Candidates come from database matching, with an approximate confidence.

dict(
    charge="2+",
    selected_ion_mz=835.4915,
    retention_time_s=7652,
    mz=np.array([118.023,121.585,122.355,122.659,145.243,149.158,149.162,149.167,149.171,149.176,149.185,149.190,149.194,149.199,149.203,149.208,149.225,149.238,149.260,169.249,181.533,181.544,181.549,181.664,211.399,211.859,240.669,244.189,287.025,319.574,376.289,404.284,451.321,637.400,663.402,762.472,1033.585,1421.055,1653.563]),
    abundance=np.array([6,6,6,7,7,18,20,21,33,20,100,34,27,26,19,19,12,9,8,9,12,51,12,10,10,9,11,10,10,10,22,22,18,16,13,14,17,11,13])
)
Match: (+304.21)-VTTGVAAEWK(+304.21)
Est. probability: 99%
Formula: C64[13C]14H126N14[15N]4O21
Calculated mass: 1668.9696 Da
Share of listed intensity explained: 18%
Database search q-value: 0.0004
Neutral mass: 1668.968 Da
Labelled peaks: 376.289 -> a1, 404.284 -> b1, 451.321 -> y1, 637.400 -> y2, 663.402 -> b4, 762.472 -> b5, 1033.585 -> b8

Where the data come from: The analysed material came from Mus musculus. Recorded for this sample: strain: Ts65Dn x B6C3F1 offspring; material: cerebral cortex synaptic fraction; extract: Triton-insoluble synaptic fraction. Enzyme used for proteolysis: trypsin. Acquired on Orbitrap Fusion.